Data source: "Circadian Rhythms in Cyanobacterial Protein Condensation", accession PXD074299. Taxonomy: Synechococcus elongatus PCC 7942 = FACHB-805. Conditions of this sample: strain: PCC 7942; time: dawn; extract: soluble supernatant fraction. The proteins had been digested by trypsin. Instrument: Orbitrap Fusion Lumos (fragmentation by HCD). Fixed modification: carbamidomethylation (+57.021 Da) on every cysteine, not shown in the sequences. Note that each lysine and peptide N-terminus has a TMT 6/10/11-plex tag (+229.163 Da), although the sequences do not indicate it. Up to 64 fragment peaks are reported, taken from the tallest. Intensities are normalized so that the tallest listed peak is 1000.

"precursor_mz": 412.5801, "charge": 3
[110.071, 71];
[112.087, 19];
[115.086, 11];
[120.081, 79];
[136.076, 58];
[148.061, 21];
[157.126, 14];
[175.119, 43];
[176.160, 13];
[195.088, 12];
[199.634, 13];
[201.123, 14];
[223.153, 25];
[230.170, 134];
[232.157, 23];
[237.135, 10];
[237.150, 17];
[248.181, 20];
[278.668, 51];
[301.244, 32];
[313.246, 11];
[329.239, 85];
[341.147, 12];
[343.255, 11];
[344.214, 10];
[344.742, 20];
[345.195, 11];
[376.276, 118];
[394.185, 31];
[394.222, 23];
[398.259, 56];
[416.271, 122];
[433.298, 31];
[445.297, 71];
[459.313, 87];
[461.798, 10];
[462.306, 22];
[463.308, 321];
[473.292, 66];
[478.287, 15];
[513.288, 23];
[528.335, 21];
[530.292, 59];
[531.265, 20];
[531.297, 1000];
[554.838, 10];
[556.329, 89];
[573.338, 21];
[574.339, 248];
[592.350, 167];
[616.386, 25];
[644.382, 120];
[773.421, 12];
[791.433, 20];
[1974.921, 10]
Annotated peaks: {"y1": 376.276, "y2": 463.308, "y2^2": 232.157, "y3": 592.350, "b1": 329.239, "b2": 416.271, "b3": 531.297, "b4": 644.382, "b5": 773.421, "y2-18": 445.297, "y2-18^2": 223.153, "y3-18": 574.339, "y4-18^2": 344.214, "b2-18": 398.259, "b3-18": 513.288, "a1": 301.244, "a4": 616.386, "tag ion": 230.170}
Top hit: VSDLESK [confident, 99%]
Modifications: only the fixed ones | Molecular formula: C48[13C]8H96N10[15N]2O18 | Monoisotopic mass: 1234.7175 Da | Mass error: +0.8 ppm | Share of listed intensity explained: 71% | Backbone bonds with an ion: 6 of 6 | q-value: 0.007 | Protein: Phycobiliprotein ApcE (apcE, P28035) | Protein's organism: Synechococcus sp. | Observed mass: 1234.718 Da | Residues whose order the peaks leave open: none